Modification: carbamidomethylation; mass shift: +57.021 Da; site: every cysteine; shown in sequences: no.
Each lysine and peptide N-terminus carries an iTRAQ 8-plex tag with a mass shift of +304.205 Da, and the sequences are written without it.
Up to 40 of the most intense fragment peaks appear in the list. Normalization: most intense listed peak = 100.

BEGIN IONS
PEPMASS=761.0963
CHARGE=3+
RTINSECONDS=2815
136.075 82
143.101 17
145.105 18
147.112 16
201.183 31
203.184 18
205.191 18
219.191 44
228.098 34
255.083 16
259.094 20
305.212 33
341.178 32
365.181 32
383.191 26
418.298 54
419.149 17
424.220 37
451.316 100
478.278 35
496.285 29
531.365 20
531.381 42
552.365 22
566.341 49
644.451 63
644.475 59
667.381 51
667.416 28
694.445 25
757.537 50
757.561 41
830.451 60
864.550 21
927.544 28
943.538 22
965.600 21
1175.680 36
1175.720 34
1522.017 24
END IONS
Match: LLLITN(deam)SDYLYTDK
P(correct): 95%
Formula: C91[13C]14H169N21[15N]2O32
Monoisotopic mass: 2280.2714 Da
Mass error: -1.9 ppm
Matched intensity: 45%
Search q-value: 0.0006
Protein match: 5'-nucleotidase domain-containing protein (Ahy_A01g000554, A0A445EKR7)
Taxon: Arachis hypogaea
Neutral mass: 2280.267 Da
Explained peaks: 136.075 -> Y immonium; 305.212 -> whole tag; 418.298 -> b1; 451.316 -> y1; 531.381 -> b2; 566.341 -> y2; 644.475 -> b3; 667.381 -> y3; 757.537 -> b4; 830.451 -> y4; 943.538 -> y5; 1175.680 -> b8

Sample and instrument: In terms of species, the sample is from Arachis hypogaea. Recorded for this sample: run type: fraction series; material: shell; extract: high-pH reversed-phase peptide fraction; itraq channels: mixed treatment conditions. The enzyme used for digestion was trypsin. Spectrometer: TripleTOF 5600.